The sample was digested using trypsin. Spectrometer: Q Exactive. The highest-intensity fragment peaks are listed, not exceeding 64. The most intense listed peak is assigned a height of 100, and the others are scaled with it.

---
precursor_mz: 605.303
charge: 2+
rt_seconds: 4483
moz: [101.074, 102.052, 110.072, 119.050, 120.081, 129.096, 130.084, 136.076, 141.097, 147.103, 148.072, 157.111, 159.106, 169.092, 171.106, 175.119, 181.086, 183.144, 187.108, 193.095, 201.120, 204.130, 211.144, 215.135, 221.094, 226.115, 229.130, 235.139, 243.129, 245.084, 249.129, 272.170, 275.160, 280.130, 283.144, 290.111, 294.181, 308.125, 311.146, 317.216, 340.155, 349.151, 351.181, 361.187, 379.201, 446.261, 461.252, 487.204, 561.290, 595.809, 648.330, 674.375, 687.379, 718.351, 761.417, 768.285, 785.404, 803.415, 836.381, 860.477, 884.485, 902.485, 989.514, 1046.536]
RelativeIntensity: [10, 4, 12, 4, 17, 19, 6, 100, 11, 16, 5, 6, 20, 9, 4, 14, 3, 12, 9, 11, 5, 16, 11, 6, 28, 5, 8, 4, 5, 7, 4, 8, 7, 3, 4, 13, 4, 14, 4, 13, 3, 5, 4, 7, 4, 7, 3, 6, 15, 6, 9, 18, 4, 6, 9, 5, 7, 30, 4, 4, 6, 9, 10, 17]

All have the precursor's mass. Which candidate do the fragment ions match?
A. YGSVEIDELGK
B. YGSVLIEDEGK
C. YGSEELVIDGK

(A)

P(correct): 0.99
Marked peaks:
  317.216 y3
  446.261 y4
  561.290 y5
  674.375 y6
  803.415 y7
  902.485 y8
  989.514 y9
  1046.536 y10
  221.094 b2
  308.125 b3
  130.084 y1-NH3
  187.108 y2-NH3
  785.404 y7-H2O
  884.485 y8-H2O
  290.111 b3-H2O
  193.095 a2
  280.130 a3
  487.204 int EIDE
  136.076 imm. Y